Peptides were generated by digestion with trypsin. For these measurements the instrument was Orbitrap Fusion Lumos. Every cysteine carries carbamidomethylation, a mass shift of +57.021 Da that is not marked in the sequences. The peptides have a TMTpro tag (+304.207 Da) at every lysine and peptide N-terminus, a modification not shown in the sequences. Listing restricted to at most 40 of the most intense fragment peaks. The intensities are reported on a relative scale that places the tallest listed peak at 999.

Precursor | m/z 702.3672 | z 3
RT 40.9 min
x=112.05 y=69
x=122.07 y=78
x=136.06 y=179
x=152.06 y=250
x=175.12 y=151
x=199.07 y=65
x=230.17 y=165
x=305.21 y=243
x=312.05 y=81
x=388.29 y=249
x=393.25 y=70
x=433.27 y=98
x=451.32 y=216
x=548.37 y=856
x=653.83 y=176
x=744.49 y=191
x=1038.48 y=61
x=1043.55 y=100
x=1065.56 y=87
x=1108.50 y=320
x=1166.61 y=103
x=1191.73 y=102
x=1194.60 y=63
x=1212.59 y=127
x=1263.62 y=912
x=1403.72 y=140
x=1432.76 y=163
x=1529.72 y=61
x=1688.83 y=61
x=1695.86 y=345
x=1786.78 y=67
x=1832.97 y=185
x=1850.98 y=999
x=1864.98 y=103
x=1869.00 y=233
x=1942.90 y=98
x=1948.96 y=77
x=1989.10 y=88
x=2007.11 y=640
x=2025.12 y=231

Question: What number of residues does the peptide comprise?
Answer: A total of 13 residues.

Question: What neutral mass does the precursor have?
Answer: A neutral mass of 2104.080 Da follows from (m/z − 1.00728) × 3.

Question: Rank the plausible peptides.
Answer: QQSSSSRES(ph)PVPK
ID confidence: 0.98

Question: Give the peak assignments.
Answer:
1263.62 → b9-H3PO4
548.37 → y2
305.21 → tag ion
451.32 → y1
744.49 → y4
1166.61 → a8
433.27 → b1
1065.56 → b7
1194.60 → b8

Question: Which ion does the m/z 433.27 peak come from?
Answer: Ion b1 is the peak at m/z 433.27: the first residue (Q), charge 1+.

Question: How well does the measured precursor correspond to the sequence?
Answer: The expected m/z is 702.3676, making the error -0.6 ppm.

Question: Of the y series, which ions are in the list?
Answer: y1, y2 and y4.

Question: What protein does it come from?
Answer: RAS protein activator like 2 (Rasal2, E9PW37), residues 1067 to 1079.